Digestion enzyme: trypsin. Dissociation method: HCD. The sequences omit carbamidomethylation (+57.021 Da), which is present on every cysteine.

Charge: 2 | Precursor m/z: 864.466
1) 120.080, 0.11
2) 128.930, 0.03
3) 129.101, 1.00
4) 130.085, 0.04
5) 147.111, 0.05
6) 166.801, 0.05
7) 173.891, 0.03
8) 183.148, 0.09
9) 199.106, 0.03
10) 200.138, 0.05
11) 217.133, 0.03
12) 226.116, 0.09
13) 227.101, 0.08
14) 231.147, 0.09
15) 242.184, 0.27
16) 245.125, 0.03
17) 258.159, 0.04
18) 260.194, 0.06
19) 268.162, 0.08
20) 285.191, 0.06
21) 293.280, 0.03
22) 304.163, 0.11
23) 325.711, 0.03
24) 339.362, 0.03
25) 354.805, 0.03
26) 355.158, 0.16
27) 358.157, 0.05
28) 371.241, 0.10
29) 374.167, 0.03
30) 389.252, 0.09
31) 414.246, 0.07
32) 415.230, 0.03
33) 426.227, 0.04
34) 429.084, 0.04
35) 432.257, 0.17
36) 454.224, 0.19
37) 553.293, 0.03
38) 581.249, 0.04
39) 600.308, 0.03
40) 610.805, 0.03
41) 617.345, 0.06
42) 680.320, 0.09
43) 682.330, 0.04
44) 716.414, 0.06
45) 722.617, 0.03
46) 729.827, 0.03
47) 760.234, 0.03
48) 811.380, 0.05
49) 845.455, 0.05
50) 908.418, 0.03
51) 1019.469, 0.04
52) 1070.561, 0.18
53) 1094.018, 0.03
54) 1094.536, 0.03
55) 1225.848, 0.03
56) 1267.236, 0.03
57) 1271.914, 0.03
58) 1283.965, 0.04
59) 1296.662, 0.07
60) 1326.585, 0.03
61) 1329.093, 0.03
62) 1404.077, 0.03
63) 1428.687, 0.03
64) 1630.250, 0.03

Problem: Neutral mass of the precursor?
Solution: The neutral mass is 1726.917 Da, from (m/z − 1.00728) × 2.

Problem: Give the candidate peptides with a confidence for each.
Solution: [Carbamyl]-LKFPEPQEVVEELK (99%)

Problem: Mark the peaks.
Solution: 120.080 is immonium F | 129.101 is a1 | 130.085 is y1-NH3 | 147.111 is y1 | 199.106 is internal-PE-CO | 217.133 is internal-FP-CO | 226.116 is internal-PQ | 227.101 is internal-PE | 242.184 is y2-H2O | 245.125 is internal-FP | 260.194 is y2 | 268.162 is b2-NH3 | 285.191 is b2 | 355.158 is internal-EPQ | 358.157 is internal-VEE | 374.167 is internal-FPE | 414.246 is b3-H2O | 415.230 is b3-NH3 | 432.257 is b3 | 454.224 is internal-PQEV | 553.293 is internal-PQEVV | 581.249 is internal-PEPQE | 600.308 is y10++ | 617.345 is y5 | 680.320 is internal-PEPQEV | 716.414 is y6 | 845.455 is y7 | 1070.561 is y9 | 1094.536 is b9-NH3 | 1296.662 is y11

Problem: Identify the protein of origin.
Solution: Selenoprotein H (SELENOH, Q8IZQ5), residues 105 to 118.